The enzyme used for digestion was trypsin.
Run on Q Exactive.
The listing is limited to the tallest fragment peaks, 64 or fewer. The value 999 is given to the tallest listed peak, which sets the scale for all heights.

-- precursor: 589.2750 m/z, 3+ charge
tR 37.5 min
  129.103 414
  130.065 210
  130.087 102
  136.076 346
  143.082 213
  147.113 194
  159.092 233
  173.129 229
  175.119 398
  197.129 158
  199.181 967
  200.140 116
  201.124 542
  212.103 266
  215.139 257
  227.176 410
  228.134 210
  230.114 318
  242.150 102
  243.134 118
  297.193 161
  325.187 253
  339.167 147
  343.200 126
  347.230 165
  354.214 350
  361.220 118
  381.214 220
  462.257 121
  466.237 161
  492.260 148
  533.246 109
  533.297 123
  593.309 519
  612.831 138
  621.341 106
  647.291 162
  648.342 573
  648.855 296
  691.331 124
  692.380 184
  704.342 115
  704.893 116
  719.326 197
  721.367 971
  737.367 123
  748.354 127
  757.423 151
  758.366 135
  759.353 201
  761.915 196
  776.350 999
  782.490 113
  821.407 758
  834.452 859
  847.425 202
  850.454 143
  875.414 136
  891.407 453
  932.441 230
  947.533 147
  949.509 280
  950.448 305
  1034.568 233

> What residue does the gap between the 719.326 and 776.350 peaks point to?
For a gap of 57.024, the match is glycine (G), with residue mass 57.021.

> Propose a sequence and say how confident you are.
NRDFWGVDQDADSLK [very high]

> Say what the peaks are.
129.103 (y1-H2O+); 130.087 (y1-NH3+); 147.113 (y1+); 159.092 (immonium W); 347.230 (y3+); 462.257 (y4+); 533.246 (b4+); 533.297 (y5+); 691.331 (a5+); 719.326 (b5+); 748.354 (a6+); 758.366 (y7-H2O+); 759.353 (y7-NH3+); 776.350 (b6+); 847.425 (a7+); 875.414 (b7+); 891.407 (y8+)